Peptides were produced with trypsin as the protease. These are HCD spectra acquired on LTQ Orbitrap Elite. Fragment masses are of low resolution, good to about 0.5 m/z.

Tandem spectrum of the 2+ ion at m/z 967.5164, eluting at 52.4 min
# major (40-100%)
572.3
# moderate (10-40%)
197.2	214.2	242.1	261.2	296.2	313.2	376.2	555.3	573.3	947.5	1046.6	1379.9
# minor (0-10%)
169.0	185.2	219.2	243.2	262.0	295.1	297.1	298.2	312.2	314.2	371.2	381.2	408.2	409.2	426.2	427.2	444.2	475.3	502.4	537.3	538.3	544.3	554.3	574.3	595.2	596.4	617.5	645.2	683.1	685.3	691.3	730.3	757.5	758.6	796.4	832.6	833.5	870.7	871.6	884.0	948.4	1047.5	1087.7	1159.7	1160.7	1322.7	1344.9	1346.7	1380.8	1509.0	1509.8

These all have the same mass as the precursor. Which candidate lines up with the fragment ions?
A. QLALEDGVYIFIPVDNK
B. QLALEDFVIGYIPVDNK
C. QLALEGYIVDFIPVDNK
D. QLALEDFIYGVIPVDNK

C.

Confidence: 99%
Ions assigned: {"a2": 214.2, "b2": 242.1, "y2": 261.2, "b3-H2O": 295.1, "b3-NH3": 296.2, "b3": 313.2, "y3": 376.2, "b4-H2O": 408.2, "b4-NH3": 409.2, "b4": 426.2, "y4": 475.3, "b5-H2O": 537.3, "b5-NH3": 538.3, "y5-H2O": 554.3, "b5 or y5-NH3": 555.3, "y5": 572.3, "y5 isotope": 573.3, "b6-NH3": 595.2, "y6": 685.3, "b7-H2O": 757.5, "y7": 832.6, "b8-NH3": 871.6, "y8": 947.5, "y8 isotope": 948.4, "y9": 1046.6, "y9 isotope": 1047.5, "y10": 1159.7, "y11": 1322.7, "y12": 1379.9, "y12 isotope": 1380.8}